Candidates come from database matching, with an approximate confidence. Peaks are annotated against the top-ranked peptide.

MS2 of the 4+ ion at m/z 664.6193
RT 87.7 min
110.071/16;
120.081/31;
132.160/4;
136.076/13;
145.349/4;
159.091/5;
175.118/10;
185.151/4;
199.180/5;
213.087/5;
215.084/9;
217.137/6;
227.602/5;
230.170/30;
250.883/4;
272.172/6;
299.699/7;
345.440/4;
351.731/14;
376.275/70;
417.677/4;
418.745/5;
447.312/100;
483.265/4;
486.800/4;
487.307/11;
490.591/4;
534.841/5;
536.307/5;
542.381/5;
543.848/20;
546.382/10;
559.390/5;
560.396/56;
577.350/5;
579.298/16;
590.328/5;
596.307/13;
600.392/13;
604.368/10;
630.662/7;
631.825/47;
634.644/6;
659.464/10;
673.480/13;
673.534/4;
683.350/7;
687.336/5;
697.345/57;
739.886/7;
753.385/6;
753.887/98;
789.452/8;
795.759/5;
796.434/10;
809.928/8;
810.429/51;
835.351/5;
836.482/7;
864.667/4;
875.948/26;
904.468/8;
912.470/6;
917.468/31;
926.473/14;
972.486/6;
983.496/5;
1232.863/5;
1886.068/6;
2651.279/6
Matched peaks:
376.275 y1 +K(tmt)
447.312 y2 +A
560.396 y3 +L
673.480 y4 +L
596.307 b6^2
631.825 b7^2 +A
697.345 b8^2 +M
753.887 b9^2 +L
810.429 b10^2 +I
875.948 b11^2 +M
926.473 b12^2 +T
542.381 y3-18
917.468 b12-18^2
230.170 intact tag
Putative peptide: (tmt)-DMENDK(tmt)AMLIMTMLLAK(tmt) (0.99)
Explained intensity: 59%; Bonds covered: 11 of 16; Protein match: BH3-interacting domain death agonist (Bid, P70444); Organism: Mus musculus; Neutral mass: 2654.448 Da

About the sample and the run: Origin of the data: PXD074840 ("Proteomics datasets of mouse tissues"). The sample under study is from Mus musculus. Sample conditions: strain: C57BL/6N; sex: male and female mixed in TMT set. Proteolysis was carried out with trypsin. Mass spectrometer: Orbitrap Exploris 240. Fragmentation method: HCD.